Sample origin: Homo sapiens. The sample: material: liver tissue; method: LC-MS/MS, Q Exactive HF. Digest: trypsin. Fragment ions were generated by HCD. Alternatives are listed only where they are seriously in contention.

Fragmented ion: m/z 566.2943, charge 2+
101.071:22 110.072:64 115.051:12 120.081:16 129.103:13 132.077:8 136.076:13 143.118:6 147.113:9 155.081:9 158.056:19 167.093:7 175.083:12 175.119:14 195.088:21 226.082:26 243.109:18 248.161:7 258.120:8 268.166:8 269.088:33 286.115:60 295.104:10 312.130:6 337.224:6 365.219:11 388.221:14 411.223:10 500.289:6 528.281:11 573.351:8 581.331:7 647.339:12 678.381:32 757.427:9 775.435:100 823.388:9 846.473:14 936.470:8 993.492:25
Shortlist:
#1 [Carbamyl]-NQAPPGLYTK - 99%
Matched intensity: 58%
Protein: Argininosuccinate synthase (ASS1, P00966)
Taxon: Homo sapiens
Observed mass: 1130.574 Da
Residues whose order the peaks leave open: G6-L7
Fragment ions:
101.071 22 imm Q
110.072 64 ?
115.051 12 ?
120.081 16 ?
129.103 13 y1-H2O
132.077 8 ?
136.076 13 imm Y
143.118 6 ?
147.113 9 y1
155.081 9 int(PG)
158.056 19 b1
167.093 7 ?
175.083 12 ?
175.119 14 ?
195.088 21 ?
226.082 26 ?
243.109 18 ?
248.161 7 y2
258.120 8 a2
268.166 8 int(PGL)
269.088 33 b2-NH3
286.115 60 b2
295.104 10 ?
312.130 6 ?
337.224 6 ?
365.219 11 int(PPGL)
388.221 14 y7^2
411.223 10 y3
500.289 6 ?
528.281 11 int(PPGLY)
573.351 8 ?
581.331 7 y5
647.339 12 ?
678.381 32 y6
757.427 9 y7-H2O
775.435 100 y7
823.388 9 ?
846.473 14 y8
936.470 8 ?
993.492 25 ?